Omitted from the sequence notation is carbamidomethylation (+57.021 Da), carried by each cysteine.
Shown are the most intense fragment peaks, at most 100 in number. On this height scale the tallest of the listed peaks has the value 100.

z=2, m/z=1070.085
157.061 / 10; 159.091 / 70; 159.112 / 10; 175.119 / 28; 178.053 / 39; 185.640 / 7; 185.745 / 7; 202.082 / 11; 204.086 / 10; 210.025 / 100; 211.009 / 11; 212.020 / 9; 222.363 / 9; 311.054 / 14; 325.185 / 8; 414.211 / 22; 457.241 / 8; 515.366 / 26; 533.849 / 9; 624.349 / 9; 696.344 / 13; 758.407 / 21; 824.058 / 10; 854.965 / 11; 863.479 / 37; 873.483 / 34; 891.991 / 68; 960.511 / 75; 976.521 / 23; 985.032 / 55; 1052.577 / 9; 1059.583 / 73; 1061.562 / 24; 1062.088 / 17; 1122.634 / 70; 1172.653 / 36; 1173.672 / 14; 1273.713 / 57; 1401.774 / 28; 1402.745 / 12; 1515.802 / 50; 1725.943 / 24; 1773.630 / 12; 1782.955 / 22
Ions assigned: {"imm. W": 159.091, "y1": 175.119, "internal SGG": 202.082, "internal PLN": 325.185, "b4": 414.211, "internal LNQT": 457.241, "y4": 515.366, "b6": 624.349, "y14²⁺": 758.407, "y16-NH3²⁺": 854.965, "y16²⁺": 863.479, "y8": 873.483, "y17²⁺": 891.991, "y9": 960.511, "y18-NH3²⁺": 976.521, "y18²⁺": 985.032, "y10": 1059.583, "parent-NH3²⁺": 1061.562, "y11": 1172.653, "y12": 1273.713, "y13": 1401.774, "y14": 1515.802, "y16": 1725.943, "y17": 1782.955}
Possible peptides:
* AVWGPLNQTIVSGGEDKVIR 0.99
PTMs: none; Elemental formula: C95H155N27O29; Theoretical neutral mass: 2138.1484 Da; Share of listed intensity explained: 68%; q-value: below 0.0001; Neutral mass: 2138.155 Da; Order not fixed by the main ion series: A1-V2, P5-L6, G13-D16, K17-I19

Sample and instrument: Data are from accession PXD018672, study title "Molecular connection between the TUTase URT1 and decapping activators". Taxon: Arabidopsis thaliana. The proteins had been digested by trypsin.